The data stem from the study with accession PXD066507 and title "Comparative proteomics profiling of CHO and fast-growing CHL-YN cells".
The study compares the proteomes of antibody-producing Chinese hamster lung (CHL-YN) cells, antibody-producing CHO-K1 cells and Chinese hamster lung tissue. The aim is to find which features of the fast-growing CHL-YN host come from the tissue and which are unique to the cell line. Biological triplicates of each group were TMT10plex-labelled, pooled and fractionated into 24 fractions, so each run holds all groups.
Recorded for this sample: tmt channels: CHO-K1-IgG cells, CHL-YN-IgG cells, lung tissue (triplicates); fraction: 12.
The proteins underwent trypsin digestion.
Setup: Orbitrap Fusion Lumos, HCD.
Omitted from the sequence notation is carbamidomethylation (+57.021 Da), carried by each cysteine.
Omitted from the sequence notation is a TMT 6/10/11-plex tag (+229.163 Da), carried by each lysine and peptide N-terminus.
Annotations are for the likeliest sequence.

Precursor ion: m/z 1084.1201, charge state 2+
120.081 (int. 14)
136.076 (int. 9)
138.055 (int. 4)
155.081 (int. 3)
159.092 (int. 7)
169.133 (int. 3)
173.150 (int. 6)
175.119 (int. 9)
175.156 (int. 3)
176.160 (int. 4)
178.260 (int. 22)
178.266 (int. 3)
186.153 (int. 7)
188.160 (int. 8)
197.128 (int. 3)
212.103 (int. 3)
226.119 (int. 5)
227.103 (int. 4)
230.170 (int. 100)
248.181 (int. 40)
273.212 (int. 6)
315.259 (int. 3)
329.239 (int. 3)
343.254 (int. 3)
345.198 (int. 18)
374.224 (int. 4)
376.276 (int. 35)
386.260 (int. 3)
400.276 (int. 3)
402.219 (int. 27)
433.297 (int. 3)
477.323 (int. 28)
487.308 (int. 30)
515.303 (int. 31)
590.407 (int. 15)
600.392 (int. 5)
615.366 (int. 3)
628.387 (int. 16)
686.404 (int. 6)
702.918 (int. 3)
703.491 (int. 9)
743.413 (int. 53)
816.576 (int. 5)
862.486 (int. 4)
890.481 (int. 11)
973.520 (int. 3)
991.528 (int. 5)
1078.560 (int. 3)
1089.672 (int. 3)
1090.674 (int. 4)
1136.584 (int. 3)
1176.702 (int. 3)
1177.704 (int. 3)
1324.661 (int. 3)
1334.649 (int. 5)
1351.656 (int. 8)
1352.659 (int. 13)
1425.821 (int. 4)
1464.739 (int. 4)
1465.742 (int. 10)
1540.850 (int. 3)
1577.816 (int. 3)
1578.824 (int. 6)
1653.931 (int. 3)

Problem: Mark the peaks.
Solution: whole tag = 230.170; b5 = 743.413; y1 = 376.276; b3 = 515.303; a3 = 487.308; y2 = 477.323; b2 = 402.219; b1 = 345.198; b4 = 628.387; y3 = 590.407; F immonium = 120.081; b11+i = 1352.659; b6 = 890.481; y4 = 703.491; b11 = 1351.656; b7 = 991.528; y5 = 816.576; a4 = 600.392; a6 = 862.486; b12 = 1464.739; a2 = 374.224; y8+i = 1090.674; y9+i = 1177.704; y9 = 1176.702; b13 = 1577.816; b8 = 1078.560; y8 = 1089.672; b7-H2O = 973.520

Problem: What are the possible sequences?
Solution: DGIIDFTSGSELLITK
Posterior probability: 0.99

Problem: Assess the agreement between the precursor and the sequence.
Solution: The calculated m/z comes out at 1084.1167, for an error of +3.1 ppm.

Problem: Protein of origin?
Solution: Unconventional myosin-Ic (Myo1c, A0A8C2M4C8), residues 1032 to 1047.

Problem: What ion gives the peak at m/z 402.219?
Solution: That peak, m/z 402.219, is b2: the first 2 residues (DG), charge 1+.

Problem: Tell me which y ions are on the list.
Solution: y1, y2, y3, y4, y5, y8 and y9.